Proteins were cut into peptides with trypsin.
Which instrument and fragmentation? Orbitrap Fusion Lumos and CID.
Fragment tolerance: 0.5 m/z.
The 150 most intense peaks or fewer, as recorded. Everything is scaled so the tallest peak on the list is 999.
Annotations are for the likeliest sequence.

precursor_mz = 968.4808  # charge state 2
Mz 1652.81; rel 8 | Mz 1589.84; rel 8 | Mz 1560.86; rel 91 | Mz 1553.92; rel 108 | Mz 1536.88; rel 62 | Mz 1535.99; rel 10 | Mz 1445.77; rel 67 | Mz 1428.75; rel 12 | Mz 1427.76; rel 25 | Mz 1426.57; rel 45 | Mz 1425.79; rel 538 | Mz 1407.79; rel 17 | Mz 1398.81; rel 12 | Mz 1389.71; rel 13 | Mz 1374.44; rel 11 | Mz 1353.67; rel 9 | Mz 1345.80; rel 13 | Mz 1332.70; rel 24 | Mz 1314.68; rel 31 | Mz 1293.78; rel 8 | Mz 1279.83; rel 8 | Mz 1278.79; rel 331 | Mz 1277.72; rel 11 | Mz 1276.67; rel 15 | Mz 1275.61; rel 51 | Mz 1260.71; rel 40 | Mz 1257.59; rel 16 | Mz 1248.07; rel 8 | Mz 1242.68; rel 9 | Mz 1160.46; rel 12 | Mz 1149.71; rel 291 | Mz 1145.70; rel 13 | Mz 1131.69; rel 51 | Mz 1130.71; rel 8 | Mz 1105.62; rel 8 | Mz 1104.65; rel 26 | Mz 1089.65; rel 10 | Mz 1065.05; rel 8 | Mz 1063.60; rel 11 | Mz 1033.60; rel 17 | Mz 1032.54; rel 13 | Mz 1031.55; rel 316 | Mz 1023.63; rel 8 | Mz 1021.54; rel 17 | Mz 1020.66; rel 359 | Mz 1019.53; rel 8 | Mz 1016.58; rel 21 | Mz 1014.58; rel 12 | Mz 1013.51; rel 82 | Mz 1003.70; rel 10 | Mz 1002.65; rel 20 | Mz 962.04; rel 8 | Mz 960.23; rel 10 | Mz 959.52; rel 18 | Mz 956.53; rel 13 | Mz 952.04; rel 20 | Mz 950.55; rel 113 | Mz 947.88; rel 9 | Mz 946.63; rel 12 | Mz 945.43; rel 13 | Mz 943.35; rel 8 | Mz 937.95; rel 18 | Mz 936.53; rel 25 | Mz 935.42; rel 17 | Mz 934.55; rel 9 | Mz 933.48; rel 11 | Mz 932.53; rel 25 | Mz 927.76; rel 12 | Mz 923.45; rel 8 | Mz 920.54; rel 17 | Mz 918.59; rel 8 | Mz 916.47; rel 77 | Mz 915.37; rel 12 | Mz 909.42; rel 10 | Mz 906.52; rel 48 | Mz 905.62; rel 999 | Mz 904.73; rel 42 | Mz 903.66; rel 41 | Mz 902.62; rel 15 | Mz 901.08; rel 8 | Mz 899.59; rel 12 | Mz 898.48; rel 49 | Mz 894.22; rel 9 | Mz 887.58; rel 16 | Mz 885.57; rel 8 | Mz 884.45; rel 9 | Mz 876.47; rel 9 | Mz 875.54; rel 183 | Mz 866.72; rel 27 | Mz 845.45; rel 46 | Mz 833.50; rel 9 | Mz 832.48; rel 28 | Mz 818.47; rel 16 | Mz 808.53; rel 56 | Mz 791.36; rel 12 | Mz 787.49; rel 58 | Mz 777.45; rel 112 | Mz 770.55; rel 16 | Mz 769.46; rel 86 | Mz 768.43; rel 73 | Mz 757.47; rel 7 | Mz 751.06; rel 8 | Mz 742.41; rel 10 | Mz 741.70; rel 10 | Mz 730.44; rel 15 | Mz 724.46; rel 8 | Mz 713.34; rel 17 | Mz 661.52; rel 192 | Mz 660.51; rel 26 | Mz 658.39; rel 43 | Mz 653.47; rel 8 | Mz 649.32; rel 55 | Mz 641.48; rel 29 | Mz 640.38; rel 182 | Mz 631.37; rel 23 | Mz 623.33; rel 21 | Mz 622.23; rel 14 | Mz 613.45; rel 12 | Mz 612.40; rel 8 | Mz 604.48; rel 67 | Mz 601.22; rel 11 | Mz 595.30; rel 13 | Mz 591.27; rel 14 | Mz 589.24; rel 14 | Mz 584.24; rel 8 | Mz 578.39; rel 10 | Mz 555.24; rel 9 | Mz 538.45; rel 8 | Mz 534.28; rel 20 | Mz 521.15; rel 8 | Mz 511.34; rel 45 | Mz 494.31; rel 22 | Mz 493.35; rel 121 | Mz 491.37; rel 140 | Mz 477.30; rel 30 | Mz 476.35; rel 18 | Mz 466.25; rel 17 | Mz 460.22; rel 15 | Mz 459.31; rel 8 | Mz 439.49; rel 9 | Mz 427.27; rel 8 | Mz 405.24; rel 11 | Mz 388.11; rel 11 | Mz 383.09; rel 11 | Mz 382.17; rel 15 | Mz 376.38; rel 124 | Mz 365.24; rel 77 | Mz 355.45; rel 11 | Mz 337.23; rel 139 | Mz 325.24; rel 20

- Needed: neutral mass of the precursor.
  (m/z − 1.00728) × 2 = 1934.947 Da.

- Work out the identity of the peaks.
  y_1 +K(+229.16) (376.38); y_2 +D (491.37); y_3 +L (604.48); y_4 +G (661.52); y_5 +F (808.53); y_6 +P (905.62); y_7 +D (1020.66); y_8 +E (1149.71); y_9 +E (1278.79); y_10 +F (1425.79); y_11 +Q (1553.92); y_11^2 (777.45); y_13^2 +PV (875.54); b_5 (511.34); b_6 +F (658.39); b_7 +E (787.49); b_8 +E (916.47); b_9 +D (1031.55); b_11 +PF (1275.61); b_12 +G (1332.70); b_13 +L (1445.77); b_14 +D (1560.86); y_7-H2O (1002.65); y_8-H2O (1131.69); y_9-H2O (1260.71); y_11-NH3 (1536.88); y_11-H2O^2 (768.43); b_4-H2O (365.24); b_5-H2O (493.35); b_6-H2O (640.38); b_7-H2O (769.46); b_8-H2O (898.48); b_9-H2O (1013.51); b_12-H2O (1314.68); b_7-H2O+i (770.55); b_8-H2O+i (899.59); y_6+i (906.52); y_7-H2O+i (1003.70); y_7+i (1021.54); b_9+i (1032.54); b_11+i (1276.67); y_9+i (1279.83)

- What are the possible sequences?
  EGPVQFEEDPFGLDK(+229.16), probability 0.99